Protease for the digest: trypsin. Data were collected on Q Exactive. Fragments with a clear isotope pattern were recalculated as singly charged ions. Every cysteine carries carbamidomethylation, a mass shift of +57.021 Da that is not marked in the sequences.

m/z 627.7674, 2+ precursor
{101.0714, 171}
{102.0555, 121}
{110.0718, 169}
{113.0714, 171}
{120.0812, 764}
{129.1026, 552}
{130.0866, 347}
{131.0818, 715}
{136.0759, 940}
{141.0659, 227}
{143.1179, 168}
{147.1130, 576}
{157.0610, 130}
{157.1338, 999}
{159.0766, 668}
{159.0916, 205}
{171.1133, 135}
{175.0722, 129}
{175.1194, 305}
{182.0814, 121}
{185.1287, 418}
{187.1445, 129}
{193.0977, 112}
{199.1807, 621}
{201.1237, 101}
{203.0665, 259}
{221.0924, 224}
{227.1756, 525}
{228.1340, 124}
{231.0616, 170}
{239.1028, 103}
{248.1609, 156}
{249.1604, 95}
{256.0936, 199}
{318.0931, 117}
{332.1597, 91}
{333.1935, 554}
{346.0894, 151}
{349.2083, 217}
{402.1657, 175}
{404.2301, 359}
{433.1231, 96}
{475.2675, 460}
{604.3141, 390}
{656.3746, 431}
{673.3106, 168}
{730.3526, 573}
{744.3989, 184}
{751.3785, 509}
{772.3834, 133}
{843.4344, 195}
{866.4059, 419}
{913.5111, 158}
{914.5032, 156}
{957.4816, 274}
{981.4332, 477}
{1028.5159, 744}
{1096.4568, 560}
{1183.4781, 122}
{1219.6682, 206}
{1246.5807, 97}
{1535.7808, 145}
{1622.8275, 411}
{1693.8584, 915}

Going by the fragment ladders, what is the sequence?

The precursor has m/z 627.7674 and charge 2+, which gives a neutral mass of 1253.520 Da.

y ladder (C-terminus first), start = water + proton (19.018):
y1 147.1130: +128.0952 = K
y2 333.1935: +186.0805 = W
y3 404.2301: +71.0366 = A
y4 475.2675: +71.0374 = A
y5 604.3141: +129.0466 = E
y6 751.3785: +147.0644 = F
y7 866.4059: +115.0274 = D
y8 981.4332: +115.0273 = D
y9 1096.4568: +115.0236 = D
Taking the last y ion from MH+ leaves 158.07 = a gap that may be A + S, or G + T (this step gives no order)

Together the steps give (158.07 Da)DDDFEAAWK, with each open stretch written as its mass.

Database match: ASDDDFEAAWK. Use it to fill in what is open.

AS accounts for the 158.07 gap (calc. 158.069).
Peptide mass: 1253.520 Da (calculated).

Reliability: confident, 99%
Ions assigned:
immonium E: 102.0555
immonium F: 120.0812
y1-18: 129.1026
y1-17: 130.0866
a2: 131.0818
b2-18: 141.0659
y1: 147.1130
b2: 159.0766
immonium W: 159.0916
b3-18: 256.0936
internal SDD: 318.0931
y2: 333.1935
internal DDD: 346.0894
y3: 404.2301
internal SDDD: 433.1231
y4: 475.2675
y5: 604.3141
y6: 751.3785
y7: 866.4059
y8: 981.4332
y9: 1096.4568